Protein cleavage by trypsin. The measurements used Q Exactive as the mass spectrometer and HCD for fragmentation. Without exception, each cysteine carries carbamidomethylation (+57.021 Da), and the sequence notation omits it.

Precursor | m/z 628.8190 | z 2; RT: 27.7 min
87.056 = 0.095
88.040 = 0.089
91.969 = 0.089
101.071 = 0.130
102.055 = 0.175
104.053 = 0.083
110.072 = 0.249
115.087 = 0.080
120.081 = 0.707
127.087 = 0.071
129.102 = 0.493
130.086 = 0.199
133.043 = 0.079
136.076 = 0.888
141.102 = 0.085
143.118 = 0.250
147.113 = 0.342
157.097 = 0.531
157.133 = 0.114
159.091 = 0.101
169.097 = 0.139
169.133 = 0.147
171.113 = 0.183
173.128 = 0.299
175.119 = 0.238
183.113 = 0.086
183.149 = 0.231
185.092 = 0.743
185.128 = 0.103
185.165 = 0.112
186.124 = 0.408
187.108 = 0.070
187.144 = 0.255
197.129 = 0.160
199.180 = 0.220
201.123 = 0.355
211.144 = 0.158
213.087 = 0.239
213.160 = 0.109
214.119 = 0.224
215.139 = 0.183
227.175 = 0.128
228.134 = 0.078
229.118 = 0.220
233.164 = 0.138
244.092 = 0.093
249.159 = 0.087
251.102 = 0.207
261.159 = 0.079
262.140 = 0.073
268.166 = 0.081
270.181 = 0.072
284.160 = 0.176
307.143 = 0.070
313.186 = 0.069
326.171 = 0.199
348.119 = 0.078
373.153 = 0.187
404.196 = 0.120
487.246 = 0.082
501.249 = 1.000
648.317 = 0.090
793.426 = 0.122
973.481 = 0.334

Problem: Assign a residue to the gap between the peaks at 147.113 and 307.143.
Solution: The spacing comes out at 160.030. That corresponds to cysteine (C) with carbamidomethylation, residue mass 160.031.

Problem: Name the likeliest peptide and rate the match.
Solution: SPVPDLFPPCK, probability 0.90

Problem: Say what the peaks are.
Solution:
  501.249 y4
  185.092 b2
  120.081 imm. F
  157.097 a2
  129.102 y1-H2O
  147.113 y1
  973.481 y8
  130.086 y1-NH3
  326.171 PDL internal
  284.160 b3
  404.196 y3
  648.317 y5
  88.040 imm. D
  487.246 y8++
  133.043 imm. C(cam)
  307.143 y2

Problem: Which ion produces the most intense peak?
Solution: m/z 501.249 is assigned as y4, that is, the last 4 residues (PPCK), charge 1+.

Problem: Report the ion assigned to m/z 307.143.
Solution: The signal at m/z 307.143 corresponds to y2, namely the last 2 residues (CK), charge 1+.